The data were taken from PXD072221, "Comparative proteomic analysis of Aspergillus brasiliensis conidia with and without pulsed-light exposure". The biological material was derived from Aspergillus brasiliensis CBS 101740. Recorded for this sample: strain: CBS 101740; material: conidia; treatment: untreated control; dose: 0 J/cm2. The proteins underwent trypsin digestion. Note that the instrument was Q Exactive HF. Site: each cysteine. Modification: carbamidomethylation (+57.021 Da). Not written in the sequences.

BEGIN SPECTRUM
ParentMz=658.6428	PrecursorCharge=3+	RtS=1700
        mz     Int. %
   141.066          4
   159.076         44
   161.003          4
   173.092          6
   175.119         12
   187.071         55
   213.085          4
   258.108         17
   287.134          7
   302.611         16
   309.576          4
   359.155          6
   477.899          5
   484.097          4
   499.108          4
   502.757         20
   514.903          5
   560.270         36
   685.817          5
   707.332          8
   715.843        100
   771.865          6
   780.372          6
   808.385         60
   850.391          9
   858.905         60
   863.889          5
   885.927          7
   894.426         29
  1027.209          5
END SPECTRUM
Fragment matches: 175.12 -> y1 +R, 502.76 -> y7 2+, 560.27 -> y8 2+ +D, 715.84 -> y11 2+ +PVD, 808.39 -> y13 2+ +GQ, 858.91 -> y14 2+ +T, 894.43 -> y15 2+ +A, 187.07 -> b2 +DA, 258.11 -> b3 +A, 359.16 -> b4 +T, 287.13 -> y2-NH3, 707.33 -> y11-NH3 2+, 850.39 -> y14-NH3 2+, 159.08 -> a2, 173.09 -> int AT
Candidates:
* DAATGQPVDDRHYIMER (prob. 0.90)
Modified residues: none
Monoisotopic mass: 1972.9061 Da
Precursor mass error: +0.2 ppm
Matched intensity: 85%
Bond coverage: 7 of 16
Protein match: linoleate 8R-lipoxygenase (ASPBRDRAFT_127895, A0A1L9UH05)
Protein positions: 70-86